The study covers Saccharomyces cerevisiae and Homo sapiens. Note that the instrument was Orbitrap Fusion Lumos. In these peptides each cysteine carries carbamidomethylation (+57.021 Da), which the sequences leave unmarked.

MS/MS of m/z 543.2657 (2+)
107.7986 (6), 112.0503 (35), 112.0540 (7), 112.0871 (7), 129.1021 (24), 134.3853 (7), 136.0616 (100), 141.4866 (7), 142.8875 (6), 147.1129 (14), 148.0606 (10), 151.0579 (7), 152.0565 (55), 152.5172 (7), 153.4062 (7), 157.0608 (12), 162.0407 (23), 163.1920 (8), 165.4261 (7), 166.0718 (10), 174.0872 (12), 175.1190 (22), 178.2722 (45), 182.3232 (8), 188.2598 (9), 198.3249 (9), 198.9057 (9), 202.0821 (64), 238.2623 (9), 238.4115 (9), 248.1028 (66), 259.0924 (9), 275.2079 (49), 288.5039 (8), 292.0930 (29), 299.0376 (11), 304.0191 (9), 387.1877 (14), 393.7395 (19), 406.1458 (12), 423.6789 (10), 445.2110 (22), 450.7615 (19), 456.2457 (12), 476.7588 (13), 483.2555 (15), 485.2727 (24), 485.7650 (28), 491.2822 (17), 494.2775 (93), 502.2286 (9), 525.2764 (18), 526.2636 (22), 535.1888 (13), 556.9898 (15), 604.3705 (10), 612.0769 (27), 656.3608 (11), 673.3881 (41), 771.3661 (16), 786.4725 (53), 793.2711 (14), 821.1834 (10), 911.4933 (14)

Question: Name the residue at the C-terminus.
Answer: Lysine, i.e. K.

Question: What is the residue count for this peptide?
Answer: Number of residues: 9.

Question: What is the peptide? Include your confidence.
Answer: SNLS(+79.97)LTDKK
Certainty: near certain, 99%

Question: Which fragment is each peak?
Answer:
  147.1129 y1
  275.2079 y2
  491.2822 y4
  604.3705 y5
  771.3661 y6
  202.0821 b2
  129.1021 y1-H2O
  673.3881 y6-H3PO4
  786.4725 y7-H3PO4
  393.7395 y7-H3PO4 2+
  450.7615 y8-H3PO4 2+
  174.0872 a2
  494.2775 precursor-H3PO4 2+

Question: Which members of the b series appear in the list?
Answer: b2.

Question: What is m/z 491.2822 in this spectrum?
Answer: mz=491.2822; ion=y4; description=the last 4 residues (TDKK), charge 1+

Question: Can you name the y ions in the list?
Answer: y1, y2, y4, y5 and y6.

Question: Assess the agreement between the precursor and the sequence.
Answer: By calculation the m/z is 543.2656, which means an error of +0.3 ppm.